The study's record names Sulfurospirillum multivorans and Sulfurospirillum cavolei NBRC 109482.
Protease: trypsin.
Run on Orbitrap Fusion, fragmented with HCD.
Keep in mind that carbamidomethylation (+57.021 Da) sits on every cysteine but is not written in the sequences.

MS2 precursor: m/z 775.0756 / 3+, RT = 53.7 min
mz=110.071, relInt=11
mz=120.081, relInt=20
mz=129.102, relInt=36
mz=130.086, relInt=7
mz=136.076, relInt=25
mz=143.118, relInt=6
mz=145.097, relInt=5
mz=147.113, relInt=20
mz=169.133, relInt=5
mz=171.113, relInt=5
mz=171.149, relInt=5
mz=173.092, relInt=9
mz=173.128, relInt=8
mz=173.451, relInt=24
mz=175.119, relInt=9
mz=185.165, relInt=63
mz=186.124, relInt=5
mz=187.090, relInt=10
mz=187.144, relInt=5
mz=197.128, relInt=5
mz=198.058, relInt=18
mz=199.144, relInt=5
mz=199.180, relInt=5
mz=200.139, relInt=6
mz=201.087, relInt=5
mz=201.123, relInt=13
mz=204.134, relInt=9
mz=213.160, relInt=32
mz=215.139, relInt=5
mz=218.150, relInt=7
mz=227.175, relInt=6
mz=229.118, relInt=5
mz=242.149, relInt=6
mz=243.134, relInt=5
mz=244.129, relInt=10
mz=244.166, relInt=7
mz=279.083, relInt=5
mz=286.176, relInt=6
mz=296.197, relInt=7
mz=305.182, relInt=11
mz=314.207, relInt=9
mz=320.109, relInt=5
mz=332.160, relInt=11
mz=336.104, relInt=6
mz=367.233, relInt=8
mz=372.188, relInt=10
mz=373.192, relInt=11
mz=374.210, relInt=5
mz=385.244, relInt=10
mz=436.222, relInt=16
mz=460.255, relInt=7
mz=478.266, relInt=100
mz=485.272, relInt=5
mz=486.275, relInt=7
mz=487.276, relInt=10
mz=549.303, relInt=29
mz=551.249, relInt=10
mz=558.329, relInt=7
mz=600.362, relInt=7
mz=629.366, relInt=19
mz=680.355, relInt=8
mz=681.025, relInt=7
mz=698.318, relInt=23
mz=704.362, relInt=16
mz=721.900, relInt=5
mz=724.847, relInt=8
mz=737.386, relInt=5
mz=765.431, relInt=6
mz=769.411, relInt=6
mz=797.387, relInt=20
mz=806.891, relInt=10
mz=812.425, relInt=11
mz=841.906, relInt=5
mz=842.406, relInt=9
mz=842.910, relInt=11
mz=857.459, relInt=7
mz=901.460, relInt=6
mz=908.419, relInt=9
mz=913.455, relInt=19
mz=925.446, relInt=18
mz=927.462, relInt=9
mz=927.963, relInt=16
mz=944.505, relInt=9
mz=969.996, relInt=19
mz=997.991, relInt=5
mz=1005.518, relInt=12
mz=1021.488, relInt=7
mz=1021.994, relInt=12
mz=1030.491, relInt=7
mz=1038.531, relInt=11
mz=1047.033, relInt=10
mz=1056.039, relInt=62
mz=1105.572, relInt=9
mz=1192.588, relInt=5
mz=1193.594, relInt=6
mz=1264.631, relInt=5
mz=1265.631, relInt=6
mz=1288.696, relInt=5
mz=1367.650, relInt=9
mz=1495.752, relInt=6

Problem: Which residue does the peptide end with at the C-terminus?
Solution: It is lysine (K).

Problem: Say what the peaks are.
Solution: a2 185.165; y19²⁺ 1056.039; y1-H2O 129.102; b2 213.160; y6 698.318; y1 147.113; imm F 120.081; y7 797.387; y16²⁺ 913.455; y17²⁺ 969.996; y8 925.446; y19³⁺ 704.362; y4 436.222; VT internal 201.123; y18²⁺ 1005.518; y14²⁺ 812.425; y3 305.182; y9 1038.531; y19-H2O²⁺ 1047.033; y5 551.249; b4 385.244; DK internal 244.129; y2 204.134; y8-NH3 908.419; y20²⁺ 1105.572; TA internal 173.092; b3 314.207; b17²⁺ 944.505; y12 1367.650; VT-CO internal 173.128; b4-H2O 367.233; y1-NH3 130.086; b3-H2O 296.197; IQ internal 242.149; precursor-NH3³⁺ 769.411; KA internal 200.139; TAL internal 286.176; y13 1495.752; EI internal 243.134; y2-H2O 186.124; TA-CO internal 145.097; EI-CO internal 215.139; y20³⁺ 737.386; AE internal 201.087

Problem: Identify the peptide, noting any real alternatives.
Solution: IVTALSDKKAEEIQVFDMTGK - high